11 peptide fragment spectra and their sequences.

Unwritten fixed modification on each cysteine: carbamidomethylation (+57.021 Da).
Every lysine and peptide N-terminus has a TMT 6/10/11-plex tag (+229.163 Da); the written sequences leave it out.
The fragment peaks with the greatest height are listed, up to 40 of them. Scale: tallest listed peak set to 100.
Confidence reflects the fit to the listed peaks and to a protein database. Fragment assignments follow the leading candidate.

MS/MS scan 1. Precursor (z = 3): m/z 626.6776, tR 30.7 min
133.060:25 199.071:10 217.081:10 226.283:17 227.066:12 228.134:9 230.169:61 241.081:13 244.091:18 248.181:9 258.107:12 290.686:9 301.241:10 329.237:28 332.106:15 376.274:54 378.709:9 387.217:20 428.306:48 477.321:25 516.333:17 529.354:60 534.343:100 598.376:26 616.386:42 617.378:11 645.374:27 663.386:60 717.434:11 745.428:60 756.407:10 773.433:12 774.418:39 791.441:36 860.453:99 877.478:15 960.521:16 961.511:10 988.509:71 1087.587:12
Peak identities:
199.071 internal SE-H2O
217.081 internal SE
228.134 internal QV
230.169 whole tag
244.091 internal DQ
258.107 internal QE
301.241 a1
329.237 b1
332.106 internal SED
376.274 y1
387.217 y5-H2O^2+
428.306 b2
477.321 y2
516.333 y3-H2O
529.354 b3
534.343 y3
598.376 b4-H2O
616.386 b4
645.374 y4-H2O
663.386 y4
717.434 a5
745.428 b5
773.433 y5-H2O
774.418 y5-NH3
791.441 y5
860.453 b6
960.521 a7
988.509 b7
1087.587 b8
Proposed peptide: VVTSEDQVQEGTK
Confidence: near certain, 99%
Formula: C74[13C]8H138N18[15N]2O29 | Calculated mass: 1877.0148 Da | Backbone bonds with an ion: 12 of 12 | Species: Homo sapiens

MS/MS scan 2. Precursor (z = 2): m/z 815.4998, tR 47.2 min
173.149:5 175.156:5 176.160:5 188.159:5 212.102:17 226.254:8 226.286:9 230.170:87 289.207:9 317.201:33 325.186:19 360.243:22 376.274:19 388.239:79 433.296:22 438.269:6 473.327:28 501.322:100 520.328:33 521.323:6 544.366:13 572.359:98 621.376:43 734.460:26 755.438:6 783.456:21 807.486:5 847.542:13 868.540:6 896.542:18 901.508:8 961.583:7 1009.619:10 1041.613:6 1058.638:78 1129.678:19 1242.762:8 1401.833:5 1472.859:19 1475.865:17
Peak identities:
212.102 internal PN
230.170 whole tag
289.207 a1
317.201 b1
325.186 internal PNL
360.243 a2
376.274 y1
388.239 b2
433.296 y2
438.269 internal PNLL
473.327 a3
501.322 b3
520.328 y3
544.366 a4
572.359 b4
621.376 y4
734.460 y5
783.456 b6
847.542 y6
868.540 a7
896.542 b7
961.583 y7
1009.619 b8
1041.613 y8-NH3
1058.638 y8
1129.678 y9
1242.762 y10
Proposed peptide: SALAPNLLTSGK
Confidence: near certain, 99%
Formula: C67[13C]8H130N16[15N]2O21 | Calculated mass: 1628.9867 Da | Backbone bonds with an ion: 11 of 11 | Species: Homo sapiens

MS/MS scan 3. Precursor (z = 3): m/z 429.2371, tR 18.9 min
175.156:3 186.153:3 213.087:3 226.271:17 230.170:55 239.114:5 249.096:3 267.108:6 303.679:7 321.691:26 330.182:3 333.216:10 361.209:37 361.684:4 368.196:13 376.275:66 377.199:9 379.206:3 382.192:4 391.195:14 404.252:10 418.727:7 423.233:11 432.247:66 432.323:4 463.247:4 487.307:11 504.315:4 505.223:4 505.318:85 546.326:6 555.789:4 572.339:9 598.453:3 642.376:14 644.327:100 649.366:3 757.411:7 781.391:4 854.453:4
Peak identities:
213.087 internal PD
230.170 whole tag
239.114 internal HE-CO
249.096 internal HE-H2O
267.108 internal HE
321.691 y3^2+
333.216 a1
361.209 b1
376.275 y1
379.206 y4^2+
382.192 b5-H2O^2+
391.195 b5^2+
404.252 a2
418.727 y5-H2O^2+
423.233 prec-H2O^3+
432.247 b2
463.247 y6^2+
487.307 y2-H2O
505.318 y2
642.376 y3
644.327 b4
757.411 y4
781.391 b5
854.453 y5
Proposed peptide: MAPDHEK
Confidence: near certain, 99%
Formula: C50[13C]8H94N12[15N]2O16S | Calculated mass: 1284.6902 Da | Backbone bonds with an ion: 6 of 6 | Species: Homo sapiens

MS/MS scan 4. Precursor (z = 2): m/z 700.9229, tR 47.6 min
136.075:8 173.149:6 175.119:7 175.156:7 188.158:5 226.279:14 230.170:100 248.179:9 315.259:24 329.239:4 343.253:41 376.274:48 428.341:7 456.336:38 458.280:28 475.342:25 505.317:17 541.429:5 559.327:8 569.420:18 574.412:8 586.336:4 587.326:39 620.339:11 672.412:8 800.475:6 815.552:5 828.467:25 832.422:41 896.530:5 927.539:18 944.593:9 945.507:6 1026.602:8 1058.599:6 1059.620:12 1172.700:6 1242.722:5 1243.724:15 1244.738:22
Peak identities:
230.170 whole tag
315.259 a1
343.253 b1
376.274 y1
428.341 a2
456.336 b2
505.317 y2
541.429 a3
569.420 b3
620.339 y3
832.422 y5
896.530 b6
945.507 y6
Proposed peptide: LLLPDDEK
Confidence: near certain, 99%
Formula: C58[13C]8H111N11[15N]2O19 | Calculated mass: 1399.8328 Da | Backbone bonds with an ion: 6 of 7 | Species: Homo sapiens

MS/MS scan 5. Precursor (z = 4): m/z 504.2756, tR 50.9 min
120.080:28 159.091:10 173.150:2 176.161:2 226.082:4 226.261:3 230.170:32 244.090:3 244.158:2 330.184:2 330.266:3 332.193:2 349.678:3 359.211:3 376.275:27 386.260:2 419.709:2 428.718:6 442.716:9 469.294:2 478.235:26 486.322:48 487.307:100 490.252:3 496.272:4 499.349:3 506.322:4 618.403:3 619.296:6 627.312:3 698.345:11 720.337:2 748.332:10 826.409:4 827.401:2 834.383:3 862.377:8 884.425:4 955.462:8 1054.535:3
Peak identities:
159.091 imm. W
226.082 internal NE-H2O
230.170 whole tag
244.090 internal NE
244.158 y2-H2O^2+
349.678 b4^2+
376.275 y1
442.716 b5^2+
478.235 b6^2+
487.307 y2-H2O
496.272 b2
618.403 y3
627.312 b3
698.345 b4
884.425 b5
955.462 b6
1054.535 b7
Proposed peptide: HEMAWAVVNEIEK
Confidence: near certain, 99%
Formula: C85[13C]8H146N20[15N]2O25S | Calculated mass: 2013.0759 Da | Backbone bonds with an ion: 8 of 12 | Species: Homo sapiens

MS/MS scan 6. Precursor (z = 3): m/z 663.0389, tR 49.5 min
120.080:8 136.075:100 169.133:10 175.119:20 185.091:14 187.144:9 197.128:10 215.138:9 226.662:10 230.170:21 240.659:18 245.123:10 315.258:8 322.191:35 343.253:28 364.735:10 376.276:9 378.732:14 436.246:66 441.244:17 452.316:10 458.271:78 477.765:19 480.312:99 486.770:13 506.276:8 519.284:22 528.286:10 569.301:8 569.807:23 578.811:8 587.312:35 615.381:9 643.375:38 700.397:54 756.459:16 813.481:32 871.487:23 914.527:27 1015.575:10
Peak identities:
136.075 imm. Y
169.133 internal PV-CO
175.119 y1
187.144 internal TL-CO
197.128 internal PV
215.138 internal TL
230.170 whole tag
240.659 b2^2+
245.123 y2-NH3
315.258 a1
322.191 b3^2+
343.253 b1
378.732 b4^2+
436.246 b5^2+
441.244 y4-NH3
452.316 a2
458.271 y4
477.765 b6-H2O^2+
480.312 b2
486.770 b6^2+
528.286 b7-H2O^2+
569.301 y5-H2O
578.811 b8-H2O^2+
587.312 y5
615.381 a3
643.375 b3
700.397 y6
756.459 b4
813.481 y7
871.487 b5
914.527 y8
1015.575 y9
Proposed peptide: IHYLDTTTLIEPVSR
Confidence: near certain, 99%
Formula: C87[13C]4H148N21[15N]O27 | Calculated mass: 1986.0989 Da | Backbone bonds with an ion: 12 of 14 | Species: Homo sapiens

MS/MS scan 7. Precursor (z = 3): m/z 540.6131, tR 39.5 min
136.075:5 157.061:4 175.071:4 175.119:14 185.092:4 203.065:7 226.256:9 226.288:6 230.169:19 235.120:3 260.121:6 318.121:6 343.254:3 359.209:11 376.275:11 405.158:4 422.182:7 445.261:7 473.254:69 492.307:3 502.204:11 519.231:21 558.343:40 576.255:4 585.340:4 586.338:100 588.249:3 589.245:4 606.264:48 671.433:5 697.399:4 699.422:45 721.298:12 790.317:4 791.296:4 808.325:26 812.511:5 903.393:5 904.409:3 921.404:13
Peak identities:
175.071 internal SD-CO
175.119 y1
185.092 internal SP
203.065 internal SD
230.169 whole tag
260.121 y4^2+
318.121 y2-NH3
359.209 b1
405.158 y3-NH3
422.182 y3
445.261 a2
473.254 b2
502.204 y4-NH3
519.231 y4
558.343 a3
586.338 b3
588.249 y5-H2O
589.245 y5-NH3
606.264 y5
699.422 b4
721.298 y6
790.317 y7-H2O
791.296 y7-NH3
808.325 y7
812.511 b5
903.393 y8-H2O
921.404 y8
Proposed peptide: ENLLLSDSPSCR
Confidence: near certain, 99%
Formula: C64[13C]4H115N18[15N]O24S | Calculated mass: 1618.8188 Da | Backbone bonds with an ion: 10 of 11 | Species: Homo sapiens

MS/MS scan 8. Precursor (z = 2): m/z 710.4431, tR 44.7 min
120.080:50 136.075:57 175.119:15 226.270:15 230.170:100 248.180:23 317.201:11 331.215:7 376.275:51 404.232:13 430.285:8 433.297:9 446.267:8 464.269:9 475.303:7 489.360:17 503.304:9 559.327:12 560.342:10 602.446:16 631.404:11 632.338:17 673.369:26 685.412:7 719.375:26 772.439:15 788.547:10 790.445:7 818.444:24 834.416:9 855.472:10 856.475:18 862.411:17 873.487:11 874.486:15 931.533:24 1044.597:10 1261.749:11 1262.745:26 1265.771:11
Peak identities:
230.170 whole tag
317.201 b1
376.275 y1
404.232 b2
475.303 a3
489.360 y2
503.304 b3
602.446 y3
632.338 b4
719.375 b5
788.547 y5
790.445 a6
818.444 b6
931.533 b7
1044.597 b8
Proposed peptide: SSVESVLIK
Confidence: near certain, 99%
Formula: C58[13C]8H116N12[15N]2O19 | Calculated mass: 1418.8750 Da | Backbone bonds with an ion: 8 of 8 | Species: Homo sapiens

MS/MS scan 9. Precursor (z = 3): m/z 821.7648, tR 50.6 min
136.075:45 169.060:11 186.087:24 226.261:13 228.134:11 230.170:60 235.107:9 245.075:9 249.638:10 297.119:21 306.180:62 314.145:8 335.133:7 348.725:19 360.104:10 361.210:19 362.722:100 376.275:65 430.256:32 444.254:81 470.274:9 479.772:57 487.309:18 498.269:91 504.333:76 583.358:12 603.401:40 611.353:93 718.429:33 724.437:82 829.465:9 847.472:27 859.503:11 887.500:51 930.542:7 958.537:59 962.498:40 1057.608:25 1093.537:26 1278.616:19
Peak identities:
136.075 imm. Y
186.087 internal QG
228.134 internal VQ
230.170 whole tag
235.107 internal YA
245.075 internal DE
249.638 b2^2+
306.180 b3^2+
314.145 internal QGQ
360.104 internal DED
361.210 b1
362.722 b4^2+
376.275 y1
444.254 b5^2+
470.274 a2
479.772 b6^2+
487.309 y2-NH3
498.269 b2
504.333 y2
583.358 a3
603.401 y3
611.353 b3
718.429 y4
724.437 b4
829.465 y5-H2O
847.472 y5
859.503 a5
887.500 b5
930.542 a6
958.537 b6
962.498 y6
1057.608 b7
1093.537 y7
1278.616 y9
Proposed peptide: MHLLYAVQGQMDEDVQK
Confidence: near certain, 99%
Formula: C102[13C]8H177N25[15N]2O32S2 | Calculated mass: 2462.2703 Da | Backbone bonds with an ion: 15 of 16 | Species: Homo sapiens

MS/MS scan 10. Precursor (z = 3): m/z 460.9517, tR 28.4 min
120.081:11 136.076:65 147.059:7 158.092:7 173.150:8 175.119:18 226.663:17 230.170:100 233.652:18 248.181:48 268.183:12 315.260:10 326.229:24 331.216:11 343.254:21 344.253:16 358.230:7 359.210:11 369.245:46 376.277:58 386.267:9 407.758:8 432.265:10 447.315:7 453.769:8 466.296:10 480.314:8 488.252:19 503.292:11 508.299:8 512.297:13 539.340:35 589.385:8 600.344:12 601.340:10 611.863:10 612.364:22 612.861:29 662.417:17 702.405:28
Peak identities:
136.076 imm. Y
230.170 whole tag
233.652 b2-NH3^2+
376.277 y1
466.296 b2-NH3
503.292 b6^2+
539.340 y2
662.417 b4-NH3
702.405 y3
Proposed peptide: RPPVYYK
Confidence: near certain, 99%
Formula: C61[13C]8H107N13[15N]2O14 | Calculated mass: 1379.8331 Da | Backbone bonds with an ion: 3 of 6 | Species: Homo sapiens

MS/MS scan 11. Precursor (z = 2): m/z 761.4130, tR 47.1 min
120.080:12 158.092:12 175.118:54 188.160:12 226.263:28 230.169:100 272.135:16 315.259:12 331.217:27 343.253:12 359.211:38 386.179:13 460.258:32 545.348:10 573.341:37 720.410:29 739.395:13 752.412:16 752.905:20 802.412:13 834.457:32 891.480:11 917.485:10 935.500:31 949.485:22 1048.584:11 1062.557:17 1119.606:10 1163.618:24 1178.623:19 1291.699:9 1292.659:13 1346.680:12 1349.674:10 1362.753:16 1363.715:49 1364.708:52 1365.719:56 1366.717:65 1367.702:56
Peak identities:
120.080 imm. F
158.092 y1-NH3
175.118 y1
230.169 whole tag
272.135 y2-NH3
331.217 a1
359.211 b1
386.179 y3-NH3
460.258 b2
545.348 a3
573.341 b3
720.410 b4
752.412 prec-H2O^2+
752.905 prec-NH3^2+
802.412 y7
834.457 b5
917.485 b6-H2O
935.500 b6
949.485 y8
1048.584 b7
1062.557 y9
1163.618 y10
Proposed peptide: ETLFNTLANNR
Confidence: near certain, 99%
Formula: C63[13C]4H109N18[15N]O21 | Calculated mass: 1520.8150 Da | Backbone bonds with an ion: 8 of 10 | Species: Homo sapiens

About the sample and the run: Origin (species): Homo sapiens. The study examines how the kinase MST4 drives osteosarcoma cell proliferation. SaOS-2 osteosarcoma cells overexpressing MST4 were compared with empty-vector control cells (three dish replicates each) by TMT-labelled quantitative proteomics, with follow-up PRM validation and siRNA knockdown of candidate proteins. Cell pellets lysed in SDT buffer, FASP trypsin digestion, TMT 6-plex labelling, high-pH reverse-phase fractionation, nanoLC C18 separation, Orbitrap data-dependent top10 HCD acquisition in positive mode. The sample: strain: SaOS-2; material: osteosarcoma cells; tmt mix: MST4 overexpression and empty vector control, three replicates each. The digesting enzyme was trypsin. Fragmentation was carried out by HCD, with Orbitrap Fusion as the instrument.